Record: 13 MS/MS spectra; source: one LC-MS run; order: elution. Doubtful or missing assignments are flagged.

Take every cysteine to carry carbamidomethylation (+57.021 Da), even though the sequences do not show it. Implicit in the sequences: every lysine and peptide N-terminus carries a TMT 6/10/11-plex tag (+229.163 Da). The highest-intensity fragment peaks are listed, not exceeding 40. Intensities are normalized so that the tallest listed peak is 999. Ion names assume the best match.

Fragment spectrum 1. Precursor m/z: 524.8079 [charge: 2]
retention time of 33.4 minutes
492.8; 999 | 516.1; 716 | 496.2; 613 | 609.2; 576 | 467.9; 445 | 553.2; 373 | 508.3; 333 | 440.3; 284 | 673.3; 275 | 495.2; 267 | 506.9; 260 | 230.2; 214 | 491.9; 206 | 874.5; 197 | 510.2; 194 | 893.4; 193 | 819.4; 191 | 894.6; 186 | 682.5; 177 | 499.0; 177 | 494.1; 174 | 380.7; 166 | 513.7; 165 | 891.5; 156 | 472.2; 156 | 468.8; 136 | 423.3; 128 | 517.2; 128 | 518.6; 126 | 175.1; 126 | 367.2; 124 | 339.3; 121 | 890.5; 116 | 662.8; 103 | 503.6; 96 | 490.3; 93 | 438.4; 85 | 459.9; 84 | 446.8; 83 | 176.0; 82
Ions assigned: 175.1 (y1 +R), 440.3 (y4 +PPA), 553.2 (y5 +L), 682.5 (y6 +E), 367.2 (b1 +H), 496.2 (b2 +E), 609.2 (b3 +L), 874.5 (b6 +PPA), 339.3 (a1), 516.1 (prec-H2O 2+)
Candidate sequences:
1. HELPPAR (60%)
Observed mass: 1047.601 Da

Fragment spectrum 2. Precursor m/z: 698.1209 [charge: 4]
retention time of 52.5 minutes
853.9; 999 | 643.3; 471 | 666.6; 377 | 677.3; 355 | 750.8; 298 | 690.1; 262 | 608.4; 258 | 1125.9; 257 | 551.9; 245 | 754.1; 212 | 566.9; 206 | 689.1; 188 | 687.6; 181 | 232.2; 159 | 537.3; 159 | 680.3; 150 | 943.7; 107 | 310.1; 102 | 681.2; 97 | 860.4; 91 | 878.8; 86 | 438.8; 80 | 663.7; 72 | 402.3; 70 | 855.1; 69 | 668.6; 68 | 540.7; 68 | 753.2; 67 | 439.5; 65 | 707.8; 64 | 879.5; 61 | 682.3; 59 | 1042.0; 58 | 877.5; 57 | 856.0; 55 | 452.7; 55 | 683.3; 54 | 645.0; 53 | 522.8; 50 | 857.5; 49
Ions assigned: nothing assigned
Candidate sequences: none found
Observed mass: 2788.454 Da

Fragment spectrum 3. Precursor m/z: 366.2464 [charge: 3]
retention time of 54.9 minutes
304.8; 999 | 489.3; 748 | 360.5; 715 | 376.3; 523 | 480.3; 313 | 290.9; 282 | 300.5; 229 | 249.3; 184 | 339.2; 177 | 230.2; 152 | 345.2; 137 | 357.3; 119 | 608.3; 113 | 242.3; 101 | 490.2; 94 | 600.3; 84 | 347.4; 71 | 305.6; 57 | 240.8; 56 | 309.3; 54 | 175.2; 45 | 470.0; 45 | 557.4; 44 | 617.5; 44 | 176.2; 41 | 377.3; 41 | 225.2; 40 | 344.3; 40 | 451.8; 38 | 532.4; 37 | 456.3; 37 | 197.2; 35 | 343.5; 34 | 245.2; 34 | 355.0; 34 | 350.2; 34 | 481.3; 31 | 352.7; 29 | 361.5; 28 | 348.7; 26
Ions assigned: nothing assigned
Candidate sequences: no peptide assigned
Observed mass: 1095.717 Da

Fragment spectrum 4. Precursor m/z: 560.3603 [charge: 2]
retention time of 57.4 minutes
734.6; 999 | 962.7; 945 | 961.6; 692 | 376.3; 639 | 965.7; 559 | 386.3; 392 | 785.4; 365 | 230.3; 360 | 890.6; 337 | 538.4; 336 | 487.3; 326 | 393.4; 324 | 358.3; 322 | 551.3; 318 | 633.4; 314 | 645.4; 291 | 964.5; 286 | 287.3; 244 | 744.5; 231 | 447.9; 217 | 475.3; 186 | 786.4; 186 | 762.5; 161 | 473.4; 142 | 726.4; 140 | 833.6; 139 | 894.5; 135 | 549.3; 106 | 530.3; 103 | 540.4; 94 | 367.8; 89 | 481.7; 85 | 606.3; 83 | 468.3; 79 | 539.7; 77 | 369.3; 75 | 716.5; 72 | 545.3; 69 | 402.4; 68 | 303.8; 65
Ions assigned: 376.3 (y1 +K), 475.3 (y2 +V), 633.4 (y4 +AS), 734.6 (y5 +T), 367.8 (y5 2+), 833.6 (y6 +V), 287.3 (b1 +G), 386.3 (b2 +V), 487.3 (b3 +T), 645.4 (b5 +AS), 744.5 (b6 +V), 545.3 (y3-NH3), 369.3 (b2-NH3), 540.4 (b4-H2O), 726.4 (b6-H2O), 358.3 (a2), 530.3 (a4), 551.3 (prec-H2O 2+)
Candidate sequences:
1. GVTASVK (80%)
Observed mass: 1118.706 Da

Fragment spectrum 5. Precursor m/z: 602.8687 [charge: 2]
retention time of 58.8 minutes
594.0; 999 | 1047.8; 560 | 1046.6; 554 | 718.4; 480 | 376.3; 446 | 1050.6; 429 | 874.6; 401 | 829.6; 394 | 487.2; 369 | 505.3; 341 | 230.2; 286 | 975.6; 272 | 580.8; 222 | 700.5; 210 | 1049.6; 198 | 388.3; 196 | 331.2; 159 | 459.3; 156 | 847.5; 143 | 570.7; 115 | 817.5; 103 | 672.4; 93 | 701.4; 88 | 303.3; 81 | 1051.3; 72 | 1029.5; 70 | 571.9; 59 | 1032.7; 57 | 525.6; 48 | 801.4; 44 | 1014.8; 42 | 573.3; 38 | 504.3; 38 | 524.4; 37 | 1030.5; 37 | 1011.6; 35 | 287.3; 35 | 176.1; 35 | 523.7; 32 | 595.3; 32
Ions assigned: 376.3 (y1 +K), 505.3 (y2 +E), 718.4 (y4 +NV), 817.5 (y5 +V), 874.6 (y6 +G), 331.2 (b1 +T), 388.3 (b2 +G), 487.2 (b3 +V), 700.5 (b5 +NV), 829.6 (b6 +E), 303.3 (a1), 459.3 (a3), 672.4 (a5), 594.0 (prec-H2O 2+)
Candidate sequences:
1. TGVNVEK (75%)
Observed mass: 1203.723 Da

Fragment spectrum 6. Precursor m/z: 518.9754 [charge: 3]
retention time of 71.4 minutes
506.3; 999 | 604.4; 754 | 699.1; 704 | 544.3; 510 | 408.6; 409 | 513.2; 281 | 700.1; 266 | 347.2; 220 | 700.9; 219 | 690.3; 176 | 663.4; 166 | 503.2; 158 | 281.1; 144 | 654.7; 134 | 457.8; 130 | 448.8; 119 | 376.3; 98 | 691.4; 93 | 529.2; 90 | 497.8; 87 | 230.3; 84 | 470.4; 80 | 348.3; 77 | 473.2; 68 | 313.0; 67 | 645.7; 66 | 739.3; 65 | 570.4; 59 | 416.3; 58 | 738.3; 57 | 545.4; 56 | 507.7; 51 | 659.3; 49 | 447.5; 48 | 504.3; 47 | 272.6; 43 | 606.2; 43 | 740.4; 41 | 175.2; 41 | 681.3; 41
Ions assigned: 376.3 (y1 +K), 447.5 (y2 +A), 544.3 (y3 +P), 659.3 (y4 +D), 408.6 (y5 2+ +R), 570.4 (y8 2+ +LPN), 416.3 (b1 +W), 529.2 (b2 +L), 448.8 (b5 2+ +PNR), 506.3 (b6 2+ +D), 497.8 (b6-NH3 2+ or b6-H2O 2+), 513.2 (prec-H2O 3+), 545.4 (y3 isotope)
Candidate sequences:
1. WLPNRDPAK (90%)
Mods: only the fixed ones; Molecular formula: C66[13C]8H117N17[15N]2O17; Species: Paratrimastix pyriformis; Observed mass: 1553.904 Da; Order not shown by the fragments: P3-N4

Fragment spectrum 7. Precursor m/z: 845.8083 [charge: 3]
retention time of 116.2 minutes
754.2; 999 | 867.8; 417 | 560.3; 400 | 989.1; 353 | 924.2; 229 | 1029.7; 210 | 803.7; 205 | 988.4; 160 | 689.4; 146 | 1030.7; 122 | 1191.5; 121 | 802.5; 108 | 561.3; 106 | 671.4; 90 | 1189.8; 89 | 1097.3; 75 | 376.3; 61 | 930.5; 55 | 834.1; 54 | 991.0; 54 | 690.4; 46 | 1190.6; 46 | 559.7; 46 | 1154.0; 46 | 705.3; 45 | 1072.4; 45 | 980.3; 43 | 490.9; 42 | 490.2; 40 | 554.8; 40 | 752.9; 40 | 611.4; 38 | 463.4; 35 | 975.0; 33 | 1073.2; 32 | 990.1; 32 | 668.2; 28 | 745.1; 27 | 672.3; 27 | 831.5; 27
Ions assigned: nothing assigned
Candidate sequences: no confident match
Observed mass: 2534.403 Da

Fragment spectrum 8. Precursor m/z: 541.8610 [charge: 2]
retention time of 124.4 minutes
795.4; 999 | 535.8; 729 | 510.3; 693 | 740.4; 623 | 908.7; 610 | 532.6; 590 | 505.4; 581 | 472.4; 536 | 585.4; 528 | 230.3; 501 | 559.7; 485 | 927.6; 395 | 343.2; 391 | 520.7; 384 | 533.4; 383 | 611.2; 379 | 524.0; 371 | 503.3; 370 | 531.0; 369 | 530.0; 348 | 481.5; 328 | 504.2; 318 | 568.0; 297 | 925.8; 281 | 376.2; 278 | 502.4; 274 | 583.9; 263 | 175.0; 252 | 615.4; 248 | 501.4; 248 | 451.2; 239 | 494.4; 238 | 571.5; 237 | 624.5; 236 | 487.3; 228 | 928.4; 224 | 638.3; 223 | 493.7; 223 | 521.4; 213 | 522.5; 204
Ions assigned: 175.0 (y1 +R), 611.2 (y5), 740.4 (y6 +E), 343.2 (b1 +L), 472.4 (b2 +E), 585.4 (b3 +L), 795.4 (b5 +PL), 908.7 (b6 +L), 532.6 (prec-H2O 2+)
Candidate sequences:
1. LELPLLR (75%)
Observed mass: 1081.707 Da

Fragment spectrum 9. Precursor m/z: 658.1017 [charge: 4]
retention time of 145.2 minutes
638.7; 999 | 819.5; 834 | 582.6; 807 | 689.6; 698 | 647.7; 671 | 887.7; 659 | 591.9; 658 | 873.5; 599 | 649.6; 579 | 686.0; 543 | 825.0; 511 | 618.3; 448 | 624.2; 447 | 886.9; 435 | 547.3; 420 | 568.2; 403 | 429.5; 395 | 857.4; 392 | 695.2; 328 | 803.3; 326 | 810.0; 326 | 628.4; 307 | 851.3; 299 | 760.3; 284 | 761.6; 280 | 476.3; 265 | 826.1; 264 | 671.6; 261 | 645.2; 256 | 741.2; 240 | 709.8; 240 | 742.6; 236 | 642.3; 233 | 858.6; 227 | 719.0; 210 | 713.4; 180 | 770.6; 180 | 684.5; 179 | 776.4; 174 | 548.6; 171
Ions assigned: nothing assigned
Candidate sequences: unassigned
Observed mass: 2628.378 Da

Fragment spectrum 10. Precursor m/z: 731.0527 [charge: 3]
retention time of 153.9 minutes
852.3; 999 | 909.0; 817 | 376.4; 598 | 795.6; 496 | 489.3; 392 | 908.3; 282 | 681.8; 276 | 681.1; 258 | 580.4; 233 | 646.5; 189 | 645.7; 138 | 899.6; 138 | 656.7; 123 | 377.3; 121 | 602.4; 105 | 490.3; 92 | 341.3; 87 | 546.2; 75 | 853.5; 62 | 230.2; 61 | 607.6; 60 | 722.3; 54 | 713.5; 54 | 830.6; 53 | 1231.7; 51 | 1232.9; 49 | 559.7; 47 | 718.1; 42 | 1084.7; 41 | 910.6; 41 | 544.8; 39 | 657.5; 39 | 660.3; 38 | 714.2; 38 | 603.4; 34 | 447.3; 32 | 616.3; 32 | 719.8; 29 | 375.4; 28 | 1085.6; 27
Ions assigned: 376.4 (y1 +K), 489.3 (y2 +L), 602.4 (y3 +L), 830.6 (y5 +VE), 718.1 (y11 2+), 660.3 (b4), 544.8 (b8 2+), 580.4 (b9 2+ +A), 645.7 (b10 2+ +M), 681.8 (b11 2+ +A), 795.6 (b13 2+ +VE), 852.3 (b14 2+ +L), 908.3 (b15 2+ +L), 713.5 (y4-H2O), 899.6 (b15-H2O 2+), 377.3 (y1 isotope), 490.3 (y2 isotope), 603.4 (y3 isotope)
Candidate sequences:
1. DEDAPAMEAMAVELLK (90%)
Mods: only the fixed ones; Molecular formula: C89[13C]8H161N19[15N]2O31S2; Species: Paratrimastix pyriformis; Observed mass: 2190.136 Da; Order not shown by the fragments: D1-A4, A6-E8, V12-E13

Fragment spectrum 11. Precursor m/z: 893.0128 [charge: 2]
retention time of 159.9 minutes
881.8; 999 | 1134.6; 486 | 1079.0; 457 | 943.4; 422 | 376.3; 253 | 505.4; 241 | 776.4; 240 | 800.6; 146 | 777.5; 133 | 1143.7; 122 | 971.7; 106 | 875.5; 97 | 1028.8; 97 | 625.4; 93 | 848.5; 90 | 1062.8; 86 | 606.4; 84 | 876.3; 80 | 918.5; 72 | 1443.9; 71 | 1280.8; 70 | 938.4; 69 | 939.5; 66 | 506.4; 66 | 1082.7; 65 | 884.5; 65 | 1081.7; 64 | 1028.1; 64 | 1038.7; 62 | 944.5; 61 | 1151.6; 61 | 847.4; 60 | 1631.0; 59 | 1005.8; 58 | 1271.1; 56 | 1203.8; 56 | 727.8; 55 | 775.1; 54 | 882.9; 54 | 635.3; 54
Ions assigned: 938.4 (y8), 635.3 (b3 +LYE), 847.4 (b5 +LV), 1081.7 (b7 +YA)
Candidate sequences:
1. LYELVYAPLFATR (50%)
Observed mass: 1784.011 Da

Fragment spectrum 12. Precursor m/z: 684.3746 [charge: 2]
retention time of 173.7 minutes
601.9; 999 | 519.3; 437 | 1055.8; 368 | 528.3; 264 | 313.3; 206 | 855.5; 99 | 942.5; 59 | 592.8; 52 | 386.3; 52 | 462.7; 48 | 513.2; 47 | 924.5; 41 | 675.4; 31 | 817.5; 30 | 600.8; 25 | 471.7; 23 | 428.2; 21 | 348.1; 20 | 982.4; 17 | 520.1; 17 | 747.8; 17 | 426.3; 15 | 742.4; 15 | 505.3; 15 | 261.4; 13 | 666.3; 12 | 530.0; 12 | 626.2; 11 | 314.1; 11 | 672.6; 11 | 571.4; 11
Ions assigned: nothing assigned
Candidate sequences: unassigned
Observed mass: 1366.735 Da

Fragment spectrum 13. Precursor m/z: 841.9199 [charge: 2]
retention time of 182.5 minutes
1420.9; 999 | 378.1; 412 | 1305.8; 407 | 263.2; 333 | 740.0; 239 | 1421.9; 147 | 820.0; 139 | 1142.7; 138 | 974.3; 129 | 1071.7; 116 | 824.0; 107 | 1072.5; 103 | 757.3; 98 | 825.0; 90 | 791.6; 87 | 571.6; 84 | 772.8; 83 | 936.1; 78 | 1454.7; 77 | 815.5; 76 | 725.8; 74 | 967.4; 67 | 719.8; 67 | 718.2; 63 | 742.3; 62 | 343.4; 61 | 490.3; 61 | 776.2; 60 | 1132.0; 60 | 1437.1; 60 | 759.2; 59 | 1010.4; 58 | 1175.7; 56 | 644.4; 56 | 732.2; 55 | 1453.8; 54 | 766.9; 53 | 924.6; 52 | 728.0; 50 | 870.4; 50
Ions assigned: nothing assigned
Candidate sequences: no confident match
Observed mass: 1681.825 Da

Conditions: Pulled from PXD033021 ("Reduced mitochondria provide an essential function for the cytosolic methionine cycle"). The origin of the sample is Paratrimastix pyriformis. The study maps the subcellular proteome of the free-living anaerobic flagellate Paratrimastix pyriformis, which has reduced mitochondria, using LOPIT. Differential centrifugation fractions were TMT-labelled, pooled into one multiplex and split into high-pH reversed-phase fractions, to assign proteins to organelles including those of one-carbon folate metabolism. Sample details: material: cells; tmt channels: differential centrifugation subcellular fractions (LOPIT). Cleavage enzyme: trypsin. Instrument and fragmentation method: Orbitrap Fusion, CID. MS2 resolution: low (0.5 m/z tolerance).